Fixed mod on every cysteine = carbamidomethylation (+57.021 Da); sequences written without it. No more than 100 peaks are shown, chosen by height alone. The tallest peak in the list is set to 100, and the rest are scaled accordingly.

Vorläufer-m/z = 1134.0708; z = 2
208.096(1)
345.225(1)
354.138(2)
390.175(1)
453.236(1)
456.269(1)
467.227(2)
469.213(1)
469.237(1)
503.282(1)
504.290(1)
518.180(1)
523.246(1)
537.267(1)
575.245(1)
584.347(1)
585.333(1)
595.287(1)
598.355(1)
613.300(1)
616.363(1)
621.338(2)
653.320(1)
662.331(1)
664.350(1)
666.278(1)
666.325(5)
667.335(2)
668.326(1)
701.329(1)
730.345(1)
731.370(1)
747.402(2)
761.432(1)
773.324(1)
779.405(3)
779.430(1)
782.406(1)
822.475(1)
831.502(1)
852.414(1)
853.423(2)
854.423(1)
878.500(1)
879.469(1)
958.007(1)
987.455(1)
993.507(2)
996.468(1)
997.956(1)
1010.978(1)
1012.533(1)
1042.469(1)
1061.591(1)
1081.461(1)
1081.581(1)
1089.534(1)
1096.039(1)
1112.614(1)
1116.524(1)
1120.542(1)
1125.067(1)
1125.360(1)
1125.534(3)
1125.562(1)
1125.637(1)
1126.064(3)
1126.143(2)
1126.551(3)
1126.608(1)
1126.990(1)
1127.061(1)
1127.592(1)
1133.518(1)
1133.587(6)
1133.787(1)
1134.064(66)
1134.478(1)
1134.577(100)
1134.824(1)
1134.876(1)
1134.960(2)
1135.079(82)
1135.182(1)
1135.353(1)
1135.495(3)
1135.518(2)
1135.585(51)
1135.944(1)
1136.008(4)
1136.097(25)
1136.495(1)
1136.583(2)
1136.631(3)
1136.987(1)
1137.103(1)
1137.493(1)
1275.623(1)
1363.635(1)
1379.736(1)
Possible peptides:
#1 SEHIQAIVDGLNHTMEFGLR, high
Modified residues: none
Calculated mass: 2266.1165 Da
Mass error: +4.7 ppm
Intensity explained: 21%
Backbone bonds with an ion: 9 of 19
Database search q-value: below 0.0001
Protein: Globin domain-containing protein (EDS130_LOCUS9359, A0A813WDW7)
Protein positions: 130-149
Precursor neutral mass: 2266.127 Da
Explained peaks:
345.225 → y3
621.338 → y5
853.423 → y7
354.138 → b3
467.227 → b4
595.287 → b5
666.325 → b6
779.405 → b7
993.507 → b9
1125.067 → parent-H2O²⁺
1125.534 → parent-NH3²⁺
1134.064 → parent²⁺
854.423 → y7 iso1
1125.562 → parent-H2O²⁺ iso1
1126.064 → parent-H2O²⁺ iso2

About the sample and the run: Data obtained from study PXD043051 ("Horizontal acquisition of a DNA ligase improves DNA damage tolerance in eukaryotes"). The sample comes from Adineta vaga. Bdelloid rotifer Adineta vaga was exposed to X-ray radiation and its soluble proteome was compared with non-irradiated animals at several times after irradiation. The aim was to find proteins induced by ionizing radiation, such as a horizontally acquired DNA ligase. The sample: material: whole animal soluble protein extract. The protease used was trypsin. Measured on timsTOF Pro.